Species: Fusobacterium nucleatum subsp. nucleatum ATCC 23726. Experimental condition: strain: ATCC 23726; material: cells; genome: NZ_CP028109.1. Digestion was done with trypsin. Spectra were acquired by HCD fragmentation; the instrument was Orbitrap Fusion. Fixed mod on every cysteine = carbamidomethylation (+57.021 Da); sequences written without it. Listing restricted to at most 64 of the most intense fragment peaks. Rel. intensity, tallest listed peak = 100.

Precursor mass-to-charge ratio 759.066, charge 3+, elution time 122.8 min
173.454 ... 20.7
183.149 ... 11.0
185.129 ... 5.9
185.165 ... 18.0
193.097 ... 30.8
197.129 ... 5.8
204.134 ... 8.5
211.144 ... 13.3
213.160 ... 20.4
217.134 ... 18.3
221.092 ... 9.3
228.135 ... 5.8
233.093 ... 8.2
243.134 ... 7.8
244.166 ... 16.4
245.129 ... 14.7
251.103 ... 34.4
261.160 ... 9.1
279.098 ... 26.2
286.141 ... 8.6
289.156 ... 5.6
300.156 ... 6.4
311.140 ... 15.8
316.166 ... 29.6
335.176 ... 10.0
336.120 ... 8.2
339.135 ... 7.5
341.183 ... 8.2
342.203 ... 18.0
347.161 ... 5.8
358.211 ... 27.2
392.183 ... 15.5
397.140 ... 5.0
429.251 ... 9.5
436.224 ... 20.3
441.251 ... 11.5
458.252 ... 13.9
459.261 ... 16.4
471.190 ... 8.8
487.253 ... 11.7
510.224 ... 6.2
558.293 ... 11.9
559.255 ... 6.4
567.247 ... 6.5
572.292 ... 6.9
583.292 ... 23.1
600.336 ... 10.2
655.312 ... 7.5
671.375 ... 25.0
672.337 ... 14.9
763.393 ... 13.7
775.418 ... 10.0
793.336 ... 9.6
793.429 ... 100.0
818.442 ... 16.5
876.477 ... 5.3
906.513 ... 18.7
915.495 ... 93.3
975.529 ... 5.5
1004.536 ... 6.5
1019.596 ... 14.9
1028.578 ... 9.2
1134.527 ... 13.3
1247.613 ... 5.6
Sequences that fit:
* VLEIGCSFGGNIIPFALENPK, 99%
Mods: only the fixed ones
Calculated monoisotopic mass: 2274.1718 Da
Explained intensity: 56%
Organism: Fusobacterium nucleatum
Measured neutral mass: 2274.176 Da
Marked peaks: y15-18^2 = 793.429, y8 = 915.495, internal PFA = 316.166, y3 = 358.211, y6 = 671.375, b2 = 213.160, internal PF-28 = 217.134, a2 = 185.165, b3 = 342.203, y7 = 818.442, y2 = 244.166, b6 = 672.337, internal PF = 245.129, y8^2 = 458.252, internal IP = 211.144, b11 = 1134.527, internal PFALE = 558.293, y4 = 487.253, internal IP-28 = 183.149, y5 = 600.336, internal IPFA = 429.251, y9 = 1028.578, y3-17 = 341.183, internal LE = 243.134, internal EIG = 300.156, internal AL = 185.129, internal NI = 228.135, b12 = 1247.613